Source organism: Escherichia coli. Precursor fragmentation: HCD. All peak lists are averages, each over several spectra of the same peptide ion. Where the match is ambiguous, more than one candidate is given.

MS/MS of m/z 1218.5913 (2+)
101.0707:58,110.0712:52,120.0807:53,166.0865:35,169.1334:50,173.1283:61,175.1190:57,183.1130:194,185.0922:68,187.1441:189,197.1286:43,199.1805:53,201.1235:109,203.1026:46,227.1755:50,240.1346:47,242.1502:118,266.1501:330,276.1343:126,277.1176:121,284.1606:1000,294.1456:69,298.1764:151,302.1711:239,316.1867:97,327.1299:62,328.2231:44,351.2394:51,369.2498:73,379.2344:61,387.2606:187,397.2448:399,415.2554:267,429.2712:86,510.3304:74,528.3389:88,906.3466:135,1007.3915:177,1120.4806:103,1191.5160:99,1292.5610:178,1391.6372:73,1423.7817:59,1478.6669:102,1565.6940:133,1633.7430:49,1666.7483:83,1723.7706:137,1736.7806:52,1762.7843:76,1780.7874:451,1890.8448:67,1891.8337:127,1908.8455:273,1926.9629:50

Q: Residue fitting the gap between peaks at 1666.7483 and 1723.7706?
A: The separation is 57.0223, consistent with glycine (G) at residue mass 57.0215.

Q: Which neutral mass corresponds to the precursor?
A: 2435.168 Da [(m/z − 1.00728) × 2].

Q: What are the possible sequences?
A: VTTIIQGGTSSVTALTGSTEESQF, carrying a sodium ion in place of a proton (+21.982 Da) at an undetermined site
Reliability: secure

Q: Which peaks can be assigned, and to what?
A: 166.09 is y1, 294.15 is y2, 906.35 is y8, 1007.39 is y9, 1120.48 is y10, 1191.52 is y11, 1292.56 is y12, 1391.64 is y13, 1478.67 is y14, 1565.69 is y15, 1666.75 is y16, 1723.77 is y17, 1780.79 is y18, 1908.85 is y19, 201.12 is b2, 302.17 is b3, 415.26 is b4, 528.34 is b5, 1926.96 is b20, 276.13 is y2-H2O, 277.12 is y2-NH3, 1762.78 is y18-H2O, 1890.84 is y19-H2O, 1891.83 is y19-NH3, 183.11 is b2-H2O, 284.16 is b3-H2O, 397.24 is b4-H2O, 510.33 is b5-H2O, 173.13 is a2, 387.26 is a4, 185.09 is TT-H2O internal, 199.18 is II-CO internal, 203.10 is TT internal, 227.18 is II internal, 242.15 is IQ internal, 298.18 is TTI-H2O internal, 316.19 is TTI internal, 328.22 is TII internal, 429.27 is TTII internal, 101.07 is imm Q, 120.08 is imm F

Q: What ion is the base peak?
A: The ion b3-H2O accounts for m/z 284.1606: the first 3 residues (VTT), charge 1+ after loss of water.

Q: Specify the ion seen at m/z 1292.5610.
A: m/z 1292.5610 = y12; the last 12 residues (TALTGSTEESQF), charge 1+.